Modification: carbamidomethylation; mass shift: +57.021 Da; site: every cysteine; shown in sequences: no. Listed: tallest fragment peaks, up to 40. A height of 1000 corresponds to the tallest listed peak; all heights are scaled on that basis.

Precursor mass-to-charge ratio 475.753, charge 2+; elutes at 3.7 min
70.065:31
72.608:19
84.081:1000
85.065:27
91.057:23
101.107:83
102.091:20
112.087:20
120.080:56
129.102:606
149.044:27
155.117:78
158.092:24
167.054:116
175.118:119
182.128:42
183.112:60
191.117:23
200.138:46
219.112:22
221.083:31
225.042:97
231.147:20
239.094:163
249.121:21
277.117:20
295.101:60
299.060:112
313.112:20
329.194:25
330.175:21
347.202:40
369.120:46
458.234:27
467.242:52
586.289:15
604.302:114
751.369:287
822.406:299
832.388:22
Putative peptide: KAFEQTAR
Posterior probability: 0.99
Explained intensity: 59%
Bond coverage: 5 of 7
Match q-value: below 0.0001
Protein match: DUF3386 family protein (NITMOv2_2388, A0A0K2GCX5)
Position in protein: 23-30
Organism: Nitrospira moscoviensis
Observed mass: 949.491 Da
Order not shown by the fragments: E4-Q5, T6-A7
Matched peaks: immonium K-NH3 84.081; y7 822.406; y6 751.369; y1 175.118; b5 604.302; a1 101.107; b2-NH3 183.112; immonium F 120.080; precursor-NH3++ 467.242; b2 200.138; b2-H2O 182.128; b3 347.202; b4-H2O 458.234; b3-H2O 329.194; y1-NH3 158.092; b3-NH3 330.175; immonium R-NH3 112.087

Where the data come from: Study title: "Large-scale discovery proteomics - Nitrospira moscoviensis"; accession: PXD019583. Sample from Nitrospira moscoviensis. The protease here was trypsin. Measurements were performed with Q Exactive as the instrument.